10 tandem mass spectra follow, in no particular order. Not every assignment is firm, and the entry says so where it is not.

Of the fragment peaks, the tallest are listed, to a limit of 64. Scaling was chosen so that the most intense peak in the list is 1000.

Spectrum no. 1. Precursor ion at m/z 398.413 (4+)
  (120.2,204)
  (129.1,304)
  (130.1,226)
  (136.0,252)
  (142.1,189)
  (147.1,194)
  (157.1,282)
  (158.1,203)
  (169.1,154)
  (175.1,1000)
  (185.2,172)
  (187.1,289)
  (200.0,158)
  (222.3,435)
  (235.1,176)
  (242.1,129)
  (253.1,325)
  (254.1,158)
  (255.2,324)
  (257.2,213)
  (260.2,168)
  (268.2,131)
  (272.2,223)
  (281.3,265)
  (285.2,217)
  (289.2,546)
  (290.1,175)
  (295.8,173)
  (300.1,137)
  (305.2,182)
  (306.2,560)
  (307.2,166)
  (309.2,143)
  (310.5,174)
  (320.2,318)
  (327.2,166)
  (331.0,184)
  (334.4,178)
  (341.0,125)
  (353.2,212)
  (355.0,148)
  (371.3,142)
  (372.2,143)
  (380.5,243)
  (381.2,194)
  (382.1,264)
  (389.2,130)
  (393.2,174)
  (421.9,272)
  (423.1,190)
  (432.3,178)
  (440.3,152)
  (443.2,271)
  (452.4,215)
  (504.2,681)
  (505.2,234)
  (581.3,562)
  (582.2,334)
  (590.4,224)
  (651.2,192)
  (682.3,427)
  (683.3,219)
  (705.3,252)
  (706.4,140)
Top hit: RYS[Phospho]DFHDFHMR (confident, 99%)
Formula: C67H92N21O21PS
Calculated monoisotopic mass: 1589.6235 Da
Precursor neutral mass: 1589.623 Da
Residues whose order the peaks leave open: R1-Y2, S3-F5
Labelled peaks:
175.1	y1
504.2	b4-H3PO4
306.2	y2
289.2	y2-NH3
222.3	y3(2+)
253.1	b4-H3PO4(2+)
320.2	b2
129.1	a1
157.1	y1-H2O
421.9	y6(2+)
443.2	y3
136.0	imm Y
705.3	y5
505.2	b4-H3PO4 13C
590.4	y4
452.4	b7-H3PO4(2+)
353.2	y5(2+)
120.2	imm F
706.4	y5 13C
389.2	b3-H3PO4

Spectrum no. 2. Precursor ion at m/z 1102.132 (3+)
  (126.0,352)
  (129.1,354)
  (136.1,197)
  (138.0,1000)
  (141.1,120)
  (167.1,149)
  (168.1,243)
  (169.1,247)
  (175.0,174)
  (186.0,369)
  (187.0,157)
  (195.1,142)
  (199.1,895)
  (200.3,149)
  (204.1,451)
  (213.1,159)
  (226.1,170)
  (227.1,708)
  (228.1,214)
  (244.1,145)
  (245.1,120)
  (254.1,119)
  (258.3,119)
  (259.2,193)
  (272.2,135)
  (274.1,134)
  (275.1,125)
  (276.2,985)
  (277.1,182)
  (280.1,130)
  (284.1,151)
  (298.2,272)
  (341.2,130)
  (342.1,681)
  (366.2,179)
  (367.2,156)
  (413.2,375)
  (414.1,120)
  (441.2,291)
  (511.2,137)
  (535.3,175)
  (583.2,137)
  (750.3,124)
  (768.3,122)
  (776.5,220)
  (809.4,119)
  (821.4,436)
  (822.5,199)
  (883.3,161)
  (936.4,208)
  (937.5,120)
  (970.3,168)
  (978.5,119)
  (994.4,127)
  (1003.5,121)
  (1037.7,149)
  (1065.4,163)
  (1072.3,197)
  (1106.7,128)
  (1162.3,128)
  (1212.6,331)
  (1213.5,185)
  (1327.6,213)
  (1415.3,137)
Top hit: LLAPEDVKQS[Phospho]PDEFCHSDFEDASQGSDTR as its M+1 isotope (fairly confident, 95%)
Formula: C135H204N37O56PS
Calculated monoisotopic mass: 3302.3711 Da
Precursor neutral mass: 3303.374 Da (M+1 peak)
Residues whose order the peaks leave open: P4-S10, P11-S17, S23-Q24, G25-D27
Labelled peaks:
276.2	y2
199.1	a2
227.1	b2
821.4	y8
1212.6	y11
298.2	b3
776.5	y14(2+) or b14-H3PO4(2+)
1327.6	y12
936.4	y9
822.5	y8 13C
1072.3	y19(2+)
1213.5	y11 13C
535.3	y5
175.0	y1
1065.4	y10
280.1	b3-H2O
750.3	y7
937.5	y9 13C

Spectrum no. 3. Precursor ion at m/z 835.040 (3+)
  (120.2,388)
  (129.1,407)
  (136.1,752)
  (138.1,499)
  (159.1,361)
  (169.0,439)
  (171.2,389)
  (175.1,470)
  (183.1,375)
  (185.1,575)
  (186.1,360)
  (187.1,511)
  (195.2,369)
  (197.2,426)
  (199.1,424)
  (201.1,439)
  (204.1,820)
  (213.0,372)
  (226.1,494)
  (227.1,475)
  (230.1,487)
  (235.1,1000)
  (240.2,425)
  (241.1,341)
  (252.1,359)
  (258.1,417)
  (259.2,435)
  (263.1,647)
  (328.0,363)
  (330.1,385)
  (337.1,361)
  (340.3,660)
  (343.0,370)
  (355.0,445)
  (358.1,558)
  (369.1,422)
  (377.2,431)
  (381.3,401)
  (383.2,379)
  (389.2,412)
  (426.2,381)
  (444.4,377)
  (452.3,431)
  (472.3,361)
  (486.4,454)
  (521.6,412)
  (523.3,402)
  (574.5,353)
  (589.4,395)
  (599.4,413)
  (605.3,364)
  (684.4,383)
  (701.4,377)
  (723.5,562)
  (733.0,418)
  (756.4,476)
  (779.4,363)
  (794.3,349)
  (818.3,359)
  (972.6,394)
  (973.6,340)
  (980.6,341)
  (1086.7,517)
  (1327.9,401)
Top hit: not identified
Precursor neutral mass: 2502.098 Da

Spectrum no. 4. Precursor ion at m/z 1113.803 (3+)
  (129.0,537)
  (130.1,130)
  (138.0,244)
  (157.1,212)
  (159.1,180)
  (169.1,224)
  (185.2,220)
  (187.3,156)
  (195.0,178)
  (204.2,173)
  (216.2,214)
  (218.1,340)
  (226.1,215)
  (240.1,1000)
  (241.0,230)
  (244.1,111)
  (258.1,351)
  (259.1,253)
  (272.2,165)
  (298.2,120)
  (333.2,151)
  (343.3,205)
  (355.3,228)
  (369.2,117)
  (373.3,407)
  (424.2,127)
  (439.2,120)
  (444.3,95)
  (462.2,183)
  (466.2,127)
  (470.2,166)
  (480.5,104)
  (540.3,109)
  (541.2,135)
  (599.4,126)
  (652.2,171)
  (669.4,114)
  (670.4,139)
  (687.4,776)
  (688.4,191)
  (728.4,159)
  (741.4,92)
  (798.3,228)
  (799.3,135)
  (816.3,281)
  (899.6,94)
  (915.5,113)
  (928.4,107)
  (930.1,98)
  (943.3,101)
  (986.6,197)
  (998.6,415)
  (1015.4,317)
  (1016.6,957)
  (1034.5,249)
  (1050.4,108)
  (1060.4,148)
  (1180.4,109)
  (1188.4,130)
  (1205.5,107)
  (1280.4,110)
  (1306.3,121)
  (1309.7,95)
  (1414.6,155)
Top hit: none found
Precursor neutral mass: 3338.387 Da

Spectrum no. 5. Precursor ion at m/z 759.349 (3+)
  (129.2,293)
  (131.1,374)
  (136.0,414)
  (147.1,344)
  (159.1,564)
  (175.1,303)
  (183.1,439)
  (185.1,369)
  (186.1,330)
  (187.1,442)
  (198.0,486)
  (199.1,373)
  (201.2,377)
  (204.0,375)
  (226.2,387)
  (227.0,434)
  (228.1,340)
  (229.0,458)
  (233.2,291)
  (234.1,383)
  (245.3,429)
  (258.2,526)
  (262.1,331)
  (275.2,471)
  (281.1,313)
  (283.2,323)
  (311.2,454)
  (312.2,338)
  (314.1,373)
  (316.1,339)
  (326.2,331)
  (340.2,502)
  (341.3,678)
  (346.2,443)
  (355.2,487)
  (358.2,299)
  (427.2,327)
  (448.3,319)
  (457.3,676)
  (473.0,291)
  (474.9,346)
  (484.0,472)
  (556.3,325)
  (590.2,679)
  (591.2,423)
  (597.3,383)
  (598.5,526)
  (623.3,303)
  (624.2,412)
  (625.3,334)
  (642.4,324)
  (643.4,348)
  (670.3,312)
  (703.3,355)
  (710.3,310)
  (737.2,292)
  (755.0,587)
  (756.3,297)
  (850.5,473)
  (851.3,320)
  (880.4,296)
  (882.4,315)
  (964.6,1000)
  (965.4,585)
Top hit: SASSSEELINT[Phospho]LNFLDEAQK (tentative, 45%); else SAS[Phospho]SSEELINTLNFLDEAQK (doubtful, 20%); else SASSS[Phospho]EELINTLNFLDEAQK (doubtful, 20%); else SASS[Phospho]SEELINTLNFLDEAQK (doubtful, 10%)
The fragments leave the site open.
Precursor neutral mass: 2275.025 Da
Labelled peaks under the best match:
964.6	y8
590.2	y5
965.4	y8 13C
159.1	b2
850.5	y7
275.2	y2
346.2	y3
131.1	a2
703.3	y6
147.1	y1
851.3	y7 13C
880.4	y15-H3PO4(2+)
129.2	y1-H2O

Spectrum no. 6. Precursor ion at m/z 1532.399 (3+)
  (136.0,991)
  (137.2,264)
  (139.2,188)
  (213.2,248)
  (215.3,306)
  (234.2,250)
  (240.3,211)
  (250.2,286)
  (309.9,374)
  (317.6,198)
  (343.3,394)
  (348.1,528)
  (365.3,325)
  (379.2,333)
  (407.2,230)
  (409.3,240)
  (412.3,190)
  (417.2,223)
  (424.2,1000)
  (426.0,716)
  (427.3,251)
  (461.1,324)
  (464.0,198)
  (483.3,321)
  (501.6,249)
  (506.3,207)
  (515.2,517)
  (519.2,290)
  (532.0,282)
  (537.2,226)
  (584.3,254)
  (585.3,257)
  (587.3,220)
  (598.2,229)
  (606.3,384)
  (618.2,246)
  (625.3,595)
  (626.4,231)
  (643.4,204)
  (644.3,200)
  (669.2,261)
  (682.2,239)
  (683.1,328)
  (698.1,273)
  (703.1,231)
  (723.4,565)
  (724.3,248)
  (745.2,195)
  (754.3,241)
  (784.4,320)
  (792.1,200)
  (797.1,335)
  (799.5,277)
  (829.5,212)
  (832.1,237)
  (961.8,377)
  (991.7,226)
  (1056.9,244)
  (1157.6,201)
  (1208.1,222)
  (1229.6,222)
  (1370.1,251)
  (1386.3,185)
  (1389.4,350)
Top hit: no peptide assigned
Precursor neutral mass: 4594.175 Da

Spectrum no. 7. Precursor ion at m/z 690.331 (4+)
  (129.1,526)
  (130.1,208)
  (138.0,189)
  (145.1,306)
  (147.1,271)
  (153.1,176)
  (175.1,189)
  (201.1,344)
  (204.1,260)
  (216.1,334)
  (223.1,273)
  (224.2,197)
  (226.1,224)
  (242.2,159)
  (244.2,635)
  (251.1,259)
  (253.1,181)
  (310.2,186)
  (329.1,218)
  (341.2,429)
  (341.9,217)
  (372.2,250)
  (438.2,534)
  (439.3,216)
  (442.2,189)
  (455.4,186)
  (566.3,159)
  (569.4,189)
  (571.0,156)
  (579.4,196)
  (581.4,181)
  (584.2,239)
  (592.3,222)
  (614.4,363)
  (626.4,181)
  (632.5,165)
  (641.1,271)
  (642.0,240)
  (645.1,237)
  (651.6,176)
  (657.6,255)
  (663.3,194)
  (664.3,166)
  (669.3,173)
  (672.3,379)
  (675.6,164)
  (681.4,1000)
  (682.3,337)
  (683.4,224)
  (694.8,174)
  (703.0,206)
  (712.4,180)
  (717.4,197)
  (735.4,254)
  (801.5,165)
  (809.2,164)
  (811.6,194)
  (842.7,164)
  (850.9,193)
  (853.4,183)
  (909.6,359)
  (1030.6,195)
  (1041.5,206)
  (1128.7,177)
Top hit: SGAILHSS[Phospho]PESTSHQLHPMPPDKPK (tentative, 50%); else SGAILHSSPES[Phospho]TSHQLHPMPPDKPK (doubtful, 15%); else SGAILHSSPESTS[Phospho]HQLHPMPPDKPK (doubtful, 10%); else SGAILHS[Phospho]SPESTSHQLHPMPPDKPK (doubtful, 10%)
The fragments leave the site open.
Precursor neutral mass: 2757.295 Da
Labelled peaks under the best match:
681.4	y6
244.2	y2
129.1	y1-H2O
341.2	y6(2+)
909.6	y8
682.3	y6 13C
216.1	b3
145.1	b2
147.1	y1
735.4	b8-H3PO4
372.2	y3
584.2	y5
329.1	b4
1041.5	b10-H2O or y19-H3PO4(2+)
579.4	b6
1030.6	b19-H2O(2+)
442.2	b5
455.4	y8(2+)
566.3	y5-H2O

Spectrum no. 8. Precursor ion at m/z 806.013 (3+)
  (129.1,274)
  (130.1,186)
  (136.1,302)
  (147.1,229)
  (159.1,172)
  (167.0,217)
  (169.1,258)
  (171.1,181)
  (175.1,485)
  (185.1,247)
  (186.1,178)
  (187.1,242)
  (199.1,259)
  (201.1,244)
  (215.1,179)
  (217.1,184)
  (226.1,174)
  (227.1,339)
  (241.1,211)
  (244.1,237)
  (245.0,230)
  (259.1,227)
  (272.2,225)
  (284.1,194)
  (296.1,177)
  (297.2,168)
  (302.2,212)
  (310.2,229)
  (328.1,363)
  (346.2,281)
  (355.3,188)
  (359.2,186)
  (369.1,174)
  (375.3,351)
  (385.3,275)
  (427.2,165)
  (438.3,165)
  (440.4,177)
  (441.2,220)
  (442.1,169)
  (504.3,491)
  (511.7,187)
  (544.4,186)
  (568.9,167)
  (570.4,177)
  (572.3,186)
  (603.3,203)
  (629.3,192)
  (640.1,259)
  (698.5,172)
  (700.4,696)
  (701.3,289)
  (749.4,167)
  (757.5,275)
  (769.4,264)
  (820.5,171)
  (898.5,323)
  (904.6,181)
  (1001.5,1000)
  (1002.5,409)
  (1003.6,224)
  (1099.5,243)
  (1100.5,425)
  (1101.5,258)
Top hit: unknown
Precursor neutral mass: 2415.017 Da

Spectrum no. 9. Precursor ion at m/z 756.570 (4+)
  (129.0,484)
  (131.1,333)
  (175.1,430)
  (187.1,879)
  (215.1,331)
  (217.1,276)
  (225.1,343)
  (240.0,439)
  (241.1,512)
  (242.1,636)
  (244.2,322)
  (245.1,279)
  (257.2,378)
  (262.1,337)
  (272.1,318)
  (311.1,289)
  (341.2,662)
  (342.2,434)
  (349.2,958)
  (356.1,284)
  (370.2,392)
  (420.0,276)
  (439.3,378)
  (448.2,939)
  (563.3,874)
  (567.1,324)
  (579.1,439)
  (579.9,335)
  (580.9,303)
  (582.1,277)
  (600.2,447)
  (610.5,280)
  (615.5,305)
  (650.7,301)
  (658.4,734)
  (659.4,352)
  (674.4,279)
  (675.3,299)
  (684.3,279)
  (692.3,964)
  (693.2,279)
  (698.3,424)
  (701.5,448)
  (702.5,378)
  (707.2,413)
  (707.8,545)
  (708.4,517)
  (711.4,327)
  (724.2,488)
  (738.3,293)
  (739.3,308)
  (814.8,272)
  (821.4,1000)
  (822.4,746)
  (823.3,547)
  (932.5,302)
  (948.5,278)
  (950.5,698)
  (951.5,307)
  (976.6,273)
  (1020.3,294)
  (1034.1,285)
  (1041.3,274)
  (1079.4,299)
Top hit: no reliable match
Precursor neutral mass: 3022.251 Da

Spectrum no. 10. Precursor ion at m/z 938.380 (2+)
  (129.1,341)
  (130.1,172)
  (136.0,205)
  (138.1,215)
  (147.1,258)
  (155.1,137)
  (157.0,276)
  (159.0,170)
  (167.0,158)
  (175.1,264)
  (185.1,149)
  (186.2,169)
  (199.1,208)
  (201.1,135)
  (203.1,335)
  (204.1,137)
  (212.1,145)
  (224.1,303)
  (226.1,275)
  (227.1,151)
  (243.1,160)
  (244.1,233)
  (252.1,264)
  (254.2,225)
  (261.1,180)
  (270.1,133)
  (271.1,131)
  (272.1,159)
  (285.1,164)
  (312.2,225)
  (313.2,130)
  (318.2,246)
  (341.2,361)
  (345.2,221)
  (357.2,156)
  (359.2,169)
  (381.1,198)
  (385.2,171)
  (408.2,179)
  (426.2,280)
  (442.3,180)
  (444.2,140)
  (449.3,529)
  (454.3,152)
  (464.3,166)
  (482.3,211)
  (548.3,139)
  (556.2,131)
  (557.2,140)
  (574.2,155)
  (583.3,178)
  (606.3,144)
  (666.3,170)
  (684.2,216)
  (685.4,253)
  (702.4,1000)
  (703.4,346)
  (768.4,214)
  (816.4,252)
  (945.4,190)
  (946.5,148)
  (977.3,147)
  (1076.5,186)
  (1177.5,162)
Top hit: SDSS[Phospho]LETMENPGVMGNK (tentative, 50%); else SDS[Phospho]SLETMENPGVMGNK (tentative, 40%); else SDSSLET[Phospho]MENPGVMGNK (doubtful, 5%)
The fragments leave the site open.
Precursor neutral mass: 1874.745 Da
Labelled peaks under the best match:
702.4	y7
449.3	y4
703.4	y7 13C
129.1	y1-H2O
203.1	b2
175.1	a2
147.1	y1
685.4	y7-NH3
816.4	y8
318.2	y3
244.1	y2-NH3
945.4	y9
1076.5	y10
261.1	y2
359.2	b4-H3PO4
1177.5	y11
243.1	y2-H2O
272.1	b3-H2O
185.1	b2-H2O
548.3	y5

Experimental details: Taxon: Mus musculus. These spectra were measured on Orbitrap Fusion Lumos. Fragment tolerance: 0.5 m/z.